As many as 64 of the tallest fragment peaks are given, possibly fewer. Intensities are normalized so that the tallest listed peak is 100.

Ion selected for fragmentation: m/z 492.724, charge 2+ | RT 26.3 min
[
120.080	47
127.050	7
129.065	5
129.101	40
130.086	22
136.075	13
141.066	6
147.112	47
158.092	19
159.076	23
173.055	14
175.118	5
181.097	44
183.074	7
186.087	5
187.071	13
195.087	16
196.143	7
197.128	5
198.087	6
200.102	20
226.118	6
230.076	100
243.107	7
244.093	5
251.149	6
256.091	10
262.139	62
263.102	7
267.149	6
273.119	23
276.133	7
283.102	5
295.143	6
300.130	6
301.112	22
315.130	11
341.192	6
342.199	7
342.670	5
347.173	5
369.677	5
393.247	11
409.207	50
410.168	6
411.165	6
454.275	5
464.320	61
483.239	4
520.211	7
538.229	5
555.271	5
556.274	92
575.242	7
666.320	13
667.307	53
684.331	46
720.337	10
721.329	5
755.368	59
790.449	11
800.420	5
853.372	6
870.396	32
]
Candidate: GGDAQFFDK
Estimated confidence: very high
Other possibilities: none close
Modified residues: none | Explained intensity: 72% | Cleavages seen: 7 of 8 | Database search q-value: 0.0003 | Protein match: J domain-containing protein (dnj-29, Q9U1V9)
Ions assigned:
imm F: 120.080
y1-H2O+: 129.101
y1-NH3+: 130.086
y1+: 147.112
DA-CO internal: 159.076
GD internal: 173.055
DA internal: 187.071
AQ internal: 200.102
b3+: 230.076
GDA internal: 244.093
y2+: 262.139
FD internal: 263.102
FF-CO internal: 267.149
a4+: 273.119
QF internal: 276.133
b4-H2O+: 283.102
FF internal: 295.143
b4+: 301.112
DAQ internal: 315.130
y5++: 342.670
y6-NH3++: 369.677
y3+: 409.207
FFD internal: 410.168
b5-H2O+: 411.165
QFFD internal: 538.229
y4+: 556.274
y5-H2O+: 666.320
y5-NH3+: 667.307
y5+: 684.331
y6+: 755.368
y7-NH3+: 853.372
y7+: 870.396

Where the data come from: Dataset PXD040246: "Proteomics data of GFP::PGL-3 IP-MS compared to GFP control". Organism(s): Caenorhabditis elegans. Recorded for this sample: material: embryos; treatment: heat stress (26 °C); extract: GFP-Trap immunoprecipitation. Protein cleavage by trypsin. Acquired on Orbitrap Exploris 480 with HCD.